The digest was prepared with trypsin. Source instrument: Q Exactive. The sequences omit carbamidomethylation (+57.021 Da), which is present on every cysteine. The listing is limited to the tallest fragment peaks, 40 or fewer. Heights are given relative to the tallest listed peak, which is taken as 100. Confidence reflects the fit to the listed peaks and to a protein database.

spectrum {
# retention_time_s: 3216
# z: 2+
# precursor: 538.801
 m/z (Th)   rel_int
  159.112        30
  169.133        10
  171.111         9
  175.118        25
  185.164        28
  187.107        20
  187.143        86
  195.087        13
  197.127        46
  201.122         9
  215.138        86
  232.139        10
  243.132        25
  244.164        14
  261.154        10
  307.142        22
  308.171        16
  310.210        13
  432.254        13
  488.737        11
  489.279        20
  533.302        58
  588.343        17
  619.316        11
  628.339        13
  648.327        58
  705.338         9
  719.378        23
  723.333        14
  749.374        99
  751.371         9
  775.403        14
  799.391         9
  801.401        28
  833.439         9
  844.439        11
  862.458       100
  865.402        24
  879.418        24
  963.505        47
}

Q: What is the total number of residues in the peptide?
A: 10 residues in total.

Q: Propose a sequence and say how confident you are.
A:
1. ITLTDTTVGR [almost certain]

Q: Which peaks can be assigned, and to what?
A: y1 (175.118); y2 (232.139); y4 (432.254); y5 (533.302); y6 (648.327); y7 (749.374); y8 (862.458); y9 (963.505); b2 (215.138); y8-H2O (844.439); b2-H2O (197.127); b3-H2O (310.210); a2 (187.143); internal-TV (201.122)

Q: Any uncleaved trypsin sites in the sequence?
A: Missed cleavages: none.